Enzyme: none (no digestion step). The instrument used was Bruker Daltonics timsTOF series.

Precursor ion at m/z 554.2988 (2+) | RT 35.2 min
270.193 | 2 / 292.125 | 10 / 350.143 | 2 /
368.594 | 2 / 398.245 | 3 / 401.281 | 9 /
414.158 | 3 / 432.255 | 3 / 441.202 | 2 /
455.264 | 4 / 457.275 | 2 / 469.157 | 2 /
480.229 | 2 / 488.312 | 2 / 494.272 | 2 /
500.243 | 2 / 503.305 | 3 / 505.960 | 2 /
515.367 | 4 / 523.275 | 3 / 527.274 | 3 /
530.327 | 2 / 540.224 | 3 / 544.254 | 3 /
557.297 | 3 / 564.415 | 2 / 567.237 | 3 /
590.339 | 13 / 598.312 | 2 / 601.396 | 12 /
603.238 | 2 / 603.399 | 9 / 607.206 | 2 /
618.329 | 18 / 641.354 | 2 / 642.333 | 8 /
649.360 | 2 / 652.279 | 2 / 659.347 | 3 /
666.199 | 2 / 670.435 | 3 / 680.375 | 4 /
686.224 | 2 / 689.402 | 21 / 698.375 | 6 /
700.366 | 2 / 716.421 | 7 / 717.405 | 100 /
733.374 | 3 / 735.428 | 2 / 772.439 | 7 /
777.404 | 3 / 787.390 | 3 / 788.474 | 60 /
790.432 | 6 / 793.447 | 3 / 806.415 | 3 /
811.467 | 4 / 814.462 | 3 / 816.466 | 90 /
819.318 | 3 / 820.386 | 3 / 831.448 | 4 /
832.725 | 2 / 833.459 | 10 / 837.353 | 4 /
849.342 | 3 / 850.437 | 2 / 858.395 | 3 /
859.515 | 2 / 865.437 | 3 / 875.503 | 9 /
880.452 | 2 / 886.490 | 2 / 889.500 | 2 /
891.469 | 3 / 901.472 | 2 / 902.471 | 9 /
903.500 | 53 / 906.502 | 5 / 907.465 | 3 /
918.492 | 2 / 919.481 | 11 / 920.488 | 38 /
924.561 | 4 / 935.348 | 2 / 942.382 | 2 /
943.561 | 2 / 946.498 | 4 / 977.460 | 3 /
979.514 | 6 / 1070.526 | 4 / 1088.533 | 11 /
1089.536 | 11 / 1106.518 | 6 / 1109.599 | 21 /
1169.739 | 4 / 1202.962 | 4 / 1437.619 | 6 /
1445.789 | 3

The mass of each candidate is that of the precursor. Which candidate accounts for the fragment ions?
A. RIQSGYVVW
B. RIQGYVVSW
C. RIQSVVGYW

RIQGYVVSW (B). For the b and y ions, the match counts are 3 for A, 8 for B and 3 for C.

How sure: almost certain, 99%
Ion assignments:
b2	270.193
y2	292.125
b3	398.245
b4	455.264
a5	590.339
b5	618.329
a6	689.402
b6-NH3	700.366
b6	717.405
a7	788.474
b7	816.466
y7-H2O	820.386
a8	875.503
b8-NH3	886.490
b8	903.500
Looks chimeric with: GESDDSILRL, charge 2, m/z 552.78; its peaks: y3 401.281, y5 601.396, y6 716.421, y7 831.448, y8 918.492